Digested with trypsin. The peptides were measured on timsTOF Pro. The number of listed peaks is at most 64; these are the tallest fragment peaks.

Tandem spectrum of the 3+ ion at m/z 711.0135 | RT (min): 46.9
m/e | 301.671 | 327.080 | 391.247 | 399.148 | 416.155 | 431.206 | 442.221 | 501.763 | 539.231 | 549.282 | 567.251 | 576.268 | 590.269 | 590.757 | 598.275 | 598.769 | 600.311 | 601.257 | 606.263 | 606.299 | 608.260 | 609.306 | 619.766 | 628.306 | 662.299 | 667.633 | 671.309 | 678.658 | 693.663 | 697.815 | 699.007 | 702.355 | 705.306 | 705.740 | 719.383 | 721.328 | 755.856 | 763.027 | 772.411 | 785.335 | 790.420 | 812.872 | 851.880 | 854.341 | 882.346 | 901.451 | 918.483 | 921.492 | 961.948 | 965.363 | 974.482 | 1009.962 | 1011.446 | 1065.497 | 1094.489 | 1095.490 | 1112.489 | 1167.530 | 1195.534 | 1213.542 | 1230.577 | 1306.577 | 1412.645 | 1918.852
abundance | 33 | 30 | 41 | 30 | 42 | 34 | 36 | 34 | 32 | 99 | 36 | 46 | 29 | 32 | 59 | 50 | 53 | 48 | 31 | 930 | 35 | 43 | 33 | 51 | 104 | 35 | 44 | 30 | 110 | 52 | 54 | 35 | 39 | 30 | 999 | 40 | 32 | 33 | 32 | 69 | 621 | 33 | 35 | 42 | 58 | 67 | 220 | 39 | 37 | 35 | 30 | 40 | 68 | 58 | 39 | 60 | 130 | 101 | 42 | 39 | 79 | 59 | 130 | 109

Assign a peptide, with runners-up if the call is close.
#1 LVYDHPNDGTTQALGTC(cam)LR 99%

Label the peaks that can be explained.
416.155 = int(YDH), 431.206 = y3-NH3, 501.763 = y9-NH3^2+, 549.282 = y4, 598.275 = b11-H2O^2+, 598.769 = b11-NH3^2+, 600.311 = a5, 606.299 = y5, 628.306 = b5, 662.299 = b12-H2O^2+, 671.309 = b12^2+, 697.815 = b13-H2O^2+, 702.355 = y6-NH3, 719.383 = y6, 772.411 = y7-H2O, 790.420 = y7, 901.451 = y8-NH3, 918.483 = y8, 1011.446 = b9, 1094.489 = b10-H2O, 1095.490 = b10-NH3, 1112.489 = b10, 1195.534 = b11-H2O, 1213.542 = b11, 1412.645 = b13, 1918.852 = y17

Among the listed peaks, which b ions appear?
b5, b9, b10, b11, b12 and b13.

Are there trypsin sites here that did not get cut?
No.

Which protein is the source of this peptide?
Lectin, mannose-binding, 1 (lman1, A0A8K9UR41, Oncorhynchus mykiss), residues 217 to 235; it is shared, with other genes numbering 8.

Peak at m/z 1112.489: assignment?
The peak at m/z 1112.489 comes from b10, that is, the first 10 residues (LVYDHPNDGT), charge 1+.